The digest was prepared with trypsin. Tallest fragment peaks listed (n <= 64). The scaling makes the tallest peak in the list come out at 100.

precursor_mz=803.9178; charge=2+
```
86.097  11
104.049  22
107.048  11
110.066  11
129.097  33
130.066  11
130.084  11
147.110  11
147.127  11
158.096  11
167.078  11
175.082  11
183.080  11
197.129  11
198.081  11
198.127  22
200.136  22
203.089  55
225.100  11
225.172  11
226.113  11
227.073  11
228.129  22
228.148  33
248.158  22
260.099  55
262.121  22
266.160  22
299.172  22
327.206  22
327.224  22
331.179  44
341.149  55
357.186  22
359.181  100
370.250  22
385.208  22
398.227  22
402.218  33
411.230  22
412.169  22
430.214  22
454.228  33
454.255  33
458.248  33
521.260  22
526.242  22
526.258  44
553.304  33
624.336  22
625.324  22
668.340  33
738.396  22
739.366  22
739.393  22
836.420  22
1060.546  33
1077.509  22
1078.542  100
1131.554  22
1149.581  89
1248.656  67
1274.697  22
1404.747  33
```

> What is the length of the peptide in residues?
Its length is 15 residues.

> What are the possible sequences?
MAGVVAPQDIVDYTK
Assignment confidence: almost certain
Not ruled out: none

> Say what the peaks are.
86.097 (imm L/I), 147.110 (y1), 203.089 (b2), 248.158 (y2), 327.206 (int. AGVV), 341.149 (int. PQD), 359.181 (b4), 411.230 (y3), 458.248 (b5), 526.258 (y4), 553.304 (int. PQDIV), 625.324 (y5), 738.396 (y6), 836.420 (y7-NH3), 1060.546 (y9-H2O), 1078.542 (y9), 1131.554 (y10-H2O), 1149.581 (y10), 1248.656 (y11), 1404.747 (y13)

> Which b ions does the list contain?
b2, b4 and b5.

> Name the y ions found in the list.
y1, y2, y3, y4, y5, y6, y9, y10, y11 and y13.